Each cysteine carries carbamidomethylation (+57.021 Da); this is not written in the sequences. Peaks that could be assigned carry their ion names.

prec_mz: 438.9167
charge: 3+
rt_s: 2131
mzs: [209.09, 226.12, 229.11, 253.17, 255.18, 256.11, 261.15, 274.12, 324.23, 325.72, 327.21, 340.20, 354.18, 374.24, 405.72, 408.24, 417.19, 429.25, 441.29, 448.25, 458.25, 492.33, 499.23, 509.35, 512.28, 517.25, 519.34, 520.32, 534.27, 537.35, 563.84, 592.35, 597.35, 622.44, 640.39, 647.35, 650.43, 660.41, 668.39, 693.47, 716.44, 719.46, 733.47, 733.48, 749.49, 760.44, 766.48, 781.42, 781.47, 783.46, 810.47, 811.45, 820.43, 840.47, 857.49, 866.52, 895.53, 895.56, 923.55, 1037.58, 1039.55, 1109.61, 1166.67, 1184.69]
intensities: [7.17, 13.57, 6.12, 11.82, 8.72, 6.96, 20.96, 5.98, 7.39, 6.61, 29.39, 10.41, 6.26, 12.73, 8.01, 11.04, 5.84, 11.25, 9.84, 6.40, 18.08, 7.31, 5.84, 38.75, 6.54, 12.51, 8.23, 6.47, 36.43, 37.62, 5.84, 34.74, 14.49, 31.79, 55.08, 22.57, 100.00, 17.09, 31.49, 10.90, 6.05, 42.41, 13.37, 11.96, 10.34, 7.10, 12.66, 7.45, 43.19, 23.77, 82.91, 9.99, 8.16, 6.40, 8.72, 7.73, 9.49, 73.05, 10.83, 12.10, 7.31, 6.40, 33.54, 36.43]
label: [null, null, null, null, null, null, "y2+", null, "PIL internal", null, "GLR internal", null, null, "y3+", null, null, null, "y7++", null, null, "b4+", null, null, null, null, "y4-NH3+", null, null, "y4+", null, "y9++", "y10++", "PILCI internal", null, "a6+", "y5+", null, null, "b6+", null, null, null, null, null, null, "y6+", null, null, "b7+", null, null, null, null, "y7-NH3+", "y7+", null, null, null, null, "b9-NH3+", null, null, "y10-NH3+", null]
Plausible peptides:
1) MGLRPILCINK, 99%
PTMs: only the fixed ones
Calculated mass: 1313.7312 Da
Precursor mass error: -2.2 ppm
Cleavages seen: 8 of 10
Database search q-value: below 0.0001
Organism: Caulobacter vibrioides
Residues the ladder does not order: L3-R4, N10-K11

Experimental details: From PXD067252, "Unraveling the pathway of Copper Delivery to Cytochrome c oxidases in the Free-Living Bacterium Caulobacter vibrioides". Source organism: Caulobacter vibrioides NA1000. Conditions of this sample: strain: NA1000; material: whole cells. Digestion protease: trypsin. Measured on timsTOF Pro.